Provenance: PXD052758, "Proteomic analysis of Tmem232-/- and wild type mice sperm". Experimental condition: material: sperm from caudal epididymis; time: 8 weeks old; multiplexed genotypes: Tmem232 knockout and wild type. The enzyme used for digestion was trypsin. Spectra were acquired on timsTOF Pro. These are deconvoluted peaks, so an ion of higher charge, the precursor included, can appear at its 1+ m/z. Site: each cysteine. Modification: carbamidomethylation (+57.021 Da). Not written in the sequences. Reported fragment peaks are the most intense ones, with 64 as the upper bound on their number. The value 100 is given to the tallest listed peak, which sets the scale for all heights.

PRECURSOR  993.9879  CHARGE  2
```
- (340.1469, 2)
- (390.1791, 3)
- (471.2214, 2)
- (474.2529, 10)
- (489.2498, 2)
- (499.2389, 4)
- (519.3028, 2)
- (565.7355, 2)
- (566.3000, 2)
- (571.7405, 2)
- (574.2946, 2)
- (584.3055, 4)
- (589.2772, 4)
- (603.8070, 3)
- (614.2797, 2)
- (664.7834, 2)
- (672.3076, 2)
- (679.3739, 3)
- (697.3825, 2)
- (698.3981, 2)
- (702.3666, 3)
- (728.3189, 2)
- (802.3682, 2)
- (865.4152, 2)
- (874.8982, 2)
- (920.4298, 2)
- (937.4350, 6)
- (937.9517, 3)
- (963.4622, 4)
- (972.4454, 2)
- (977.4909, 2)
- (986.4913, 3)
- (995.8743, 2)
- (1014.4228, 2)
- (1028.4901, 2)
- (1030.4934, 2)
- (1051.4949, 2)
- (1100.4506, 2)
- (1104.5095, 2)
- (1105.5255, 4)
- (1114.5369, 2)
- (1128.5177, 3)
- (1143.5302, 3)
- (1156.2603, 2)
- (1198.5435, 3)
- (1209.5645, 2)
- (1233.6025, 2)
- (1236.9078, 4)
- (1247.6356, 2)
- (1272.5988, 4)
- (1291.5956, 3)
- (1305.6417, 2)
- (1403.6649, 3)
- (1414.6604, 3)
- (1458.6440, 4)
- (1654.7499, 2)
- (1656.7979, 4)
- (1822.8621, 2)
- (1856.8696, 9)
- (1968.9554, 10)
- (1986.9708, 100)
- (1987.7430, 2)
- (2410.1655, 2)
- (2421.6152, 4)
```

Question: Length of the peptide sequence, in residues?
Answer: It has 17 residues.

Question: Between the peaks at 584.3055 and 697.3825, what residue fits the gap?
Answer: The match is leucine or isoleucine (L/I): gap 113.0770, residue mass 113.0841.

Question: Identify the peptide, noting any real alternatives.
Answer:
1. LPSQGTIFDYYIDPETK - high

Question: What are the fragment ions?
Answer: y4 at 474.25, b6-H2O at 566.30, b6 at 584.31, y5 at 589.28, b7-H2O at 679.37, b7 at 697.38, y6 at 702.37, y7 at 865.42, y16++ at 937.44, y8 at 1028.49, b10-H2O at 1104.51, b10-NH3 at 1105.53, y9 at 1143.53, y10-H2O at 1272.60, y11 at 1403.66, b16-H2O at 1822.86, y16-NH3 at 1856.87

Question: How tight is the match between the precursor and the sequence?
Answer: Theoretical m/z 993.9884; mass error -0.5 ppm.